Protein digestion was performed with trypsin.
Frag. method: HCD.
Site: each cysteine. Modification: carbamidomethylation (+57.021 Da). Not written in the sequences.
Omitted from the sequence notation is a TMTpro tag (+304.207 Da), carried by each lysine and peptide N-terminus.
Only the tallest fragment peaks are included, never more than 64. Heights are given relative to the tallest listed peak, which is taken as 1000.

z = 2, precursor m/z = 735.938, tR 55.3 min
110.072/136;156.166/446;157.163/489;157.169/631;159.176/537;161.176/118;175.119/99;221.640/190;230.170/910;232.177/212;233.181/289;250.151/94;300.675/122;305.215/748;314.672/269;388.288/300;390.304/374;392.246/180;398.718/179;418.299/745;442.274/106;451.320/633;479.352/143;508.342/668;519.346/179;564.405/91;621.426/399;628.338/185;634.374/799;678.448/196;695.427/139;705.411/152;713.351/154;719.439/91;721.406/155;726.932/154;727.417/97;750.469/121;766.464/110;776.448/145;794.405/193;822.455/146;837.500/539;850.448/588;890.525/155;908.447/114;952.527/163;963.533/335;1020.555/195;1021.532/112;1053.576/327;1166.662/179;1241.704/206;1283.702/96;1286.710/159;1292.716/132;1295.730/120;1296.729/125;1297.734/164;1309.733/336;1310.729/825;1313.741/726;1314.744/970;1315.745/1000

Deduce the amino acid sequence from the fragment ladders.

Charge 2+ and m/z 735.938 put the neutral mass of the precursor at 1469.861 Da.

y series read C-terminus first; origin at water plus a proton (19.018):
y1 451.320: +432.302 = K(+304.21)
y2 508.342: +57.022 = G
y3 621.426: +113.084 = L/I
y4 750.469: +129.043 = E
y5 837.500: +87.031 = S
y6 952.527: +115.027 = D
y7 1053.576: +101.049 = T
Gap between the last y ion and the whole peptide (MH+): 417.29 = L/I with the terminal +304.21

For the b series, read from the N-terminus and start from a proton (1.007):
b1 418.299: +417.292 = L/I with the terminal +304.21
b2 519.346: +101.047 = T
b3 634.374: +115.028 = D
b4 721.406: +87.032 = S
b5 850.448: +129.042 = E
b6 963.533: +113.085 = L/I
b7 1020.555: +57.022 = G
Step from the final b ion to the whole peptide (MH+ - H2O): 432.30 = K(+304.21)

With a calculated mass of 1469.859 Da, LTDSELGK is the matched peptide. The ladders do not distinguish L from I.

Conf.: 99%
Peak annotations: 305.215 (cleaved tag); 390.304 (a1); 418.299 (b1); 451.320 (y1); 508.342 (y2); 519.346 (b2); 621.426 (y3); 634.374 (b3); 721.406 (b4); 726.932 (precursor-H2O(2+)); 727.417 (precursor-NH3(2+)); 750.469 (y4); 822.455 (a5); 837.500 (y5); 850.448 (b5); 952.527 (y6); 963.533 (b6); 1020.555 (b7); 1053.576 (y7)